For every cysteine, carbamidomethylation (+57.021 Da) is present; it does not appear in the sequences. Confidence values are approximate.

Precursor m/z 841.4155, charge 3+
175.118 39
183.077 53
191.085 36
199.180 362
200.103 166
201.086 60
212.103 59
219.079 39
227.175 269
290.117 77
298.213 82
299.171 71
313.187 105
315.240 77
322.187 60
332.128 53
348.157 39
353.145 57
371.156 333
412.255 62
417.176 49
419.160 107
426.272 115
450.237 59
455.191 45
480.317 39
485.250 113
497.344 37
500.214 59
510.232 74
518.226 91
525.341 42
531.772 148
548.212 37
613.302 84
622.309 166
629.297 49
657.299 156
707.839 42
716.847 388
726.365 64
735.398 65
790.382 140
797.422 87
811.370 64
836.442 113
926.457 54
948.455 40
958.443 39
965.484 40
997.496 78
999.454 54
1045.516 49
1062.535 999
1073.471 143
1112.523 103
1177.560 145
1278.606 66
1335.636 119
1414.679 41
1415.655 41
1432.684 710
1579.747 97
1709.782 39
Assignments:
  175.118 y1 +R
  322.187 y2 +F
  485.250 y3 +Y
  622.309 y4 +H
  735.398 y5 +L
  836.442 y6 +T
  965.484 y7 +E
  1062.535 y8 +P
  531.772 y8^2+
  1177.560 y9 +D
  1278.606 y10 +T
  1335.636 y11 +G
  1432.684 y12 +P
  716.847 y12^2+
  1579.747 y13 +F
  790.382 y13^2+
  999.454 y17^2+
  227.175 b2 +LL
  298.213 b3 +A
  426.272 b4 +Q
  525.341 b5 +V
  948.455 y7-NH3
  1045.516 y8-NH3
  1414.679 y12-H2O
  1415.655 y12-NH3
  707.839 y12-H2O^2+
  797.422 b8-NH3
  926.457 b9-NH3
  199.180 a2
  497.344 a5
  183.077 internal AE-H2O
  191.085 internal SM-CO
  200.103 internal AQ
  201.086 internal AE
  219.079 internal SM
  290.117 internal SMA
  299.171 internal AQV
  313.187 internal LAQ
  332.128 internal MAE
  348.157 internal AEF
  371.156 internal PGTD
  412.255 internal LAQV
  419.160 internal SMAE
Peptide: LLAQVSMAEFPGTDPETLHYFR (prob. 0.99)
Molecular formula: C115H172N28O34S; Precursor mass error: -2.6 ppm; Share of listed intensity explained: 80%; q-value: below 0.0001; Taxon: Homo sapiens; Order not shown by the fragments: S6-E9
Likely co-fragmented peptide: GSIHDFPGFDPNQDAEALYTAMK [z=3] - y4 450.237, b5 510.232, y5 613.302, b6 657.299, b8 811.370, b9 958.443, y9 997.496, b10 1073.471, y10 1112.523

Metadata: The sample originates from Homo sapiens. Conditions of this sample: material: retinal pigment epithelium, organelle-enriched fraction; clinical group: early AMD (Minnesota Grading System stage 2). Enzyme: trypsin. Instrument: Orbitrap Fusion Lumos.